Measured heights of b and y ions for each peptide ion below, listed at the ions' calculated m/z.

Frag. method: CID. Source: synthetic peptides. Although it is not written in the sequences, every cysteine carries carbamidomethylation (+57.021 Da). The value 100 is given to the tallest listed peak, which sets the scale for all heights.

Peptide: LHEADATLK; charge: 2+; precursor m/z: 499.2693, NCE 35
1. 747.388 / 100 = y(7)
2. 442.727 / 97 = y(8) 2+
3. 251.150 / 60 = b(2)
4. 618.346 / 23 = y(6)
5. 380.193 / 17 = b(3)
6. 432.282 / 16 = y(4)
7. 566.257 / 11 = b(5)
8. 547.309 / 4 = y(5)
9. 851.426 / 4 = b(8)
10. 738.342 / 3 = b(7)
11. 260.197 / 2 = y(2)
12. 451.230 / 2 = b(4)
13. 147.113 / 1 = y(1)
14. 361.245 / 1 = y(3)
15. 884.447 / 1 = y(8)

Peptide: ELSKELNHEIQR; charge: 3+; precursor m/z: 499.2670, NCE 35
1. 627.333 / 100 = y(10) 2+
2. 416.262 / 52 = y(3)
3. 545.304 / 48 = y(4)
4. 341.685 / 36 = y(5) 2+
5. 519.770 / 24 = y(8) 2+
6. 455.249 / 20 = y(7) 2+
7. 540.770 / 16 = b(9) 2+
8. 398.707 / 12 = y(6) 2+
9. 476.248 / 12 = b(8) 2+
10. 583.817 / 12 = y(9) 2+
11. 682.363 / 12 = y(5)
12. 303.178 / 8 = y(2)
13. 458.261 / 8 = b(4)
14. 683.875 / 8 = y(11) 2+
15. 796.406 / 8 = y(6)

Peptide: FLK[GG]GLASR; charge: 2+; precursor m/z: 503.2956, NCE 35
1. 745.432 / 100 = y(6)
2. 373.219 / 93 = y(6) 2+
3. 446.272 / 90 = y(4)
4. 333.188 / 39 = y(3)
5. 429.761 / 29 = y(7) 2+
6. 673.403 / 25 = b(5)
7. 261.160 / 22 = b(2)
8. 262.151 / 21 = y(2)
9. 744.440 / 20 = b(6)
10. 175.119 / 12 = y(1)
11. 858.516 / 9 = y(7)
12. 560.319 / 8 = b(4)
13. 831.472 / 6 = b(7)
14. 416.240 / 2 = b(7) 2+

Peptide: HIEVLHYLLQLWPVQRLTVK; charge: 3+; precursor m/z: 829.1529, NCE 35
1. 1118.636 / 100 = b(9)
2. 623.851 / 38 = b(10) 2+
3. 940.594 / 35 = y(8)
4. 680.393 / 22 = b(11) 2+
5. 1174.696 / 17 = y(19) 2+
6. 947.557 / 16 = y(15) 2+
7. 1004.099 / 14 = y(16) 2+
8. 1053.633 / 13 = y(17) 2+
9. 1126.673 / 13 = y(9)
10. 773.432 / 10 = b(12) 2+
11. 503.279 / 7 = b(8) 2+
12. 559.821 / 7 = b(9) 2+
13. 879.027 / 7 = y(14) 2+
14. 592.345 / 6 = b(5)
15. 1005.552 / 6 = b(8)
16. 1170.173 / 6 = b(19) 2+
17. 446.737 / 5 = b(7) 2+
18. 729.404 / 5 = b(6)
19. 797.496 / 5 = y(13) 2+
20. 1120.639 / 5 = b(18) 2+
21. 251.150 / 4 = b(2)
22. 479.261 / 4 = b(4)
23. 1239.757 / 4 = y(10)
24. 365.206 / 3 = b(6) 2+
25. 470.801 / 3 = y(8) 2+
26. 684.411 / 3 = y(11) 2+
27. 740.954 / 3 = y(12) 2+
28. 892.468 / 3 = b(7)
29. 1246.694 / 3 = b(10)
30. 1359.778 / 3 = b(11)
31. 380.193 / 2 = b(3)
32. 563.840 / 2 = y(9) 2+
33. 616.414 / 2 = y(5)
34. 744.473 / 2 = y(6)
35. 1070.115 / 2 = b(17) 2+
36. 1367.816 / 2 = y(11)
37. 1545.858 / 2 = b(12)
38. 620.382 / 1 = y(10) 2+
39. 843.541 / 1 = y(7)

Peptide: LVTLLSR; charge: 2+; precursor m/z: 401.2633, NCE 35
1. 589.367 / 100 = y(5)
2. 213.160 / 34 = b(2)
3. 375.235 / 11 = y(3)
4. 488.319 / 7 = y(4)
5. 262.151 / 6 = y(2)
6. 314.207 / 5 = b(3)
7. 540.376 / 4 = b(5)
8. 295.187 / 3 = y(5) 2+
9. 427.292 / 3 = b(4)
10. 175.119 / 2 = y(1)
11. 688.435 / 1 = y(6)

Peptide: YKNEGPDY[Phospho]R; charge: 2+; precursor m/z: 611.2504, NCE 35
1. 418.149 / 100 = y(2)
2. 930.335 / 68 = y(7)
3. 804.352 / 66 = b(7)
4. 687.250 / 65 = y(5)
5. 535.251 / 29 = b(4)
6. 292.166 / 19 = b(2)
7. 630.228 / 13 = y(4)
8. 529.719 / 10 = y(8) 2+
9. 406.208 / 8 = b(3)
10. 816.292 / 8 = y(6)
11. 592.273 / 5 = b(5)
12. 533.176 / 2 = y(3)
13. 1047.382 / 2 = b(8)
14. 175.119 / 1 = y(1)

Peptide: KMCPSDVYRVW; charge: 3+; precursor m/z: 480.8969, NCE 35
1. 623.330 / 100 = y(4)
2. 618.797 / 58 = b(10) 2+
3. 719.285 / 48 = b(6)
4. 409.680 / 42 = b(7) 2+
5. 569.263 / 23 = b(9) 2+
6. 460.267 / 22 = y(3)
7. 361.703 / 19 = y(5) 2+
8. 312.169 / 18 = y(4) 2+
9. 205.097 / 14 = y(1)
10. 420.173 / 14 = b(3)
11. 462.732 / 14 = y(7) 2+
12. 511.259 / 14 = y(8) 2+
13. 360.146 / 13 = b(6) 2+
14. 302.633 / 12 = b(5) 2+
15. 656.794 / 12 = y(10) 2+
16. 722.398 / 9 = y(5)
17. 818.354 / 9 = b(7)
18. 419.216 / 7 = y(6) 2+
19. 491.212 / 7 = b(8) 2+
20. 604.258 / 7 = b(5)
21. 837.425 / 7 = y(6)
22. 591.274 / 6 = y(9) 2+
23. 304.166 / 5 = y(2)
24. 517.226 / 5 = b(4)
25. 260.143 / 2 = b(2)
26. 259.117 / 1 = b(4) 2+

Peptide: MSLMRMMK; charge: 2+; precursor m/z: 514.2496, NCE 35
1. 881.386 / 100 = b(7)
2. 448.729 / 57 = y(7) 2+
3. 809.419 / 52 = y(6)
4. 896.451 / 49 = y(7)
5. 405.213 / 46 = y(6) 2+
6. 696.335 / 46 = y(5)
7. 750.346 / 29 = b(6)
8. 565.295 / 18 = y(4)
9. 619.305 / 14 = b(5)
10. 219.080 / 12 = b(2)
11. 278.153 / 8 = y(2)
12. 332.164 / 8 = b(3)
13. 409.194 / 8 = y(3)
14. 147.113 / 5 = y(1)
15. 375.677 / 5 = b(6) 2+
16. 463.204 / 5 = b(4)
17. 310.156 / 3 = b(5) 2+
18. 441.197 / 3 = b(7) 2+

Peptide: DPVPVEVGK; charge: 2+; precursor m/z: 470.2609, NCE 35
1. 628.366 / 100 = y(6)
2. 312.155 / 42 = b(3)
3. 364.221 / 16 = y(7) 2+
4. 213.087 / 6 = b(2)
5. 727.435 / 6 = y(7)
6. 314.687 / 3 = y(6) 2+
7. 432.245 / 3 = y(4)
8. 303.203 / 2 = y(3)
9. 412.747 / 2 = y(8) 2+
10. 531.314 / 2 = y(5)

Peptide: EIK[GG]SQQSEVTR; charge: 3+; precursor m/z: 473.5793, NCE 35
1. 591.310 / 100 = y(5)
2. 504.278 / 67 = y(4)
3. 375.235 / 63 = y(3)
4. 588.802 / 47 = y(9) 2+
5. 719.368 / 29 = y(6)
6. 360.188 / 28 = y(6) 2+
7. 467.733 / 26 = y(8) 2+
8. 350.685 / 20 = b(5) 2+
9. 296.158 / 19 = y(5) 2+
10. 276.167 / 18 = y(2)
11. 414.714 / 10 = b(6) 2+
12. 458.230 / 10 = b(7) 2+
13. 424.217 / 9 = y(7) 2+
14. 243.134 / 6 = b(2)
15. 175.119 / 5 = y(1)
16. 522.751 / 5 = b(8) 2+
17. 485.272 / 3 = b(3)
18. 252.642 / 2 = y(4) 2+
19. 572.304 / 2 = b(4)
20. 700.362 / 2 = b(5)
21. 286.656 / 1 = b(4) 2+

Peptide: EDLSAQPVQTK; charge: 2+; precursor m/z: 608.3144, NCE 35
1. 572.340 / 100 = y(5)
2. 700.399 / 21 = y(6)
3. 644.289 / 18 = b(6)
4. 858.468 / 16 = y(8)
5. 771.436 / 14 = y(7)
6. 486.280 / 8 = y(9) 2+
7. 376.219 / 7 = y(3)
8. 516.230 / 7 = b(5)
9. 248.160 / 5 = y(2)
10. 358.161 / 5 = b(3)
11. 840.410 / 4 = b(8)
12. 968.468 / 4 = b(9)
13. 245.077 / 3 = b(2)
14. 445.193 / 3 = b(4)
15. 971.552 / 3 = y(9)
16. 286.674 / 2 = y(5) 2+
17. 429.738 / 2 = y(8) 2+
18. 1069.516 / 2 = b(10)
19. 475.287 / 1 = y(4)